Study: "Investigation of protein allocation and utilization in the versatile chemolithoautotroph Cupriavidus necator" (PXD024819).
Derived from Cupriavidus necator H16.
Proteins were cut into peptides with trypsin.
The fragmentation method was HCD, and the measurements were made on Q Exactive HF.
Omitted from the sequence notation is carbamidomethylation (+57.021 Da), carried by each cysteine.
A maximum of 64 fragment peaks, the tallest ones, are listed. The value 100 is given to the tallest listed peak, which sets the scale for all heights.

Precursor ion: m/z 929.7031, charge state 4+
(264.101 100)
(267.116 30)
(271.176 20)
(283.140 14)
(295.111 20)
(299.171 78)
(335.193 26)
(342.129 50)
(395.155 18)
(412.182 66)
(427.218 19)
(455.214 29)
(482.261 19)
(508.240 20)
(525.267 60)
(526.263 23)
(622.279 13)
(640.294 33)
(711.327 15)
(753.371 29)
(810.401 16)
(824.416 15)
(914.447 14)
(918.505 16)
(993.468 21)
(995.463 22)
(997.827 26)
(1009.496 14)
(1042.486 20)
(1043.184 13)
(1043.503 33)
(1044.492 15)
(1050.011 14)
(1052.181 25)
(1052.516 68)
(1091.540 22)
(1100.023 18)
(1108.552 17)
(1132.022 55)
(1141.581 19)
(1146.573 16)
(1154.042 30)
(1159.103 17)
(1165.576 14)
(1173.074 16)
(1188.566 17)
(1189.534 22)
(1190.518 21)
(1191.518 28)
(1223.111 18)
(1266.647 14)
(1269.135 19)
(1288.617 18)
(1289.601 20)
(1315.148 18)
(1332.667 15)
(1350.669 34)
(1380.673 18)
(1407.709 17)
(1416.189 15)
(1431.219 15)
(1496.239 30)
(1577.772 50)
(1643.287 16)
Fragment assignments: y2 = 264.101, b3 = 299.171, b5 = 525.267, b6 = 640.294, b7 = 753.371, b8 = 824.416, b10 = 1009.496, y27-H2O++ = 1380.673, b5-NH3 = 508.240, b6-H2O = 622.279, b11-NH3 = 1091.540, a3 = 271.176, internal GQP = 283.140, internal PED = 342.129, internal GQPE = 412.182, internal PEDI = 455.214
Top candidate: LGQPEDIANAVAFLAGPHAAYITGTTLHVN[Deamidated]GGMYMN, probability 45%
Neutral mass: 3714.783 Da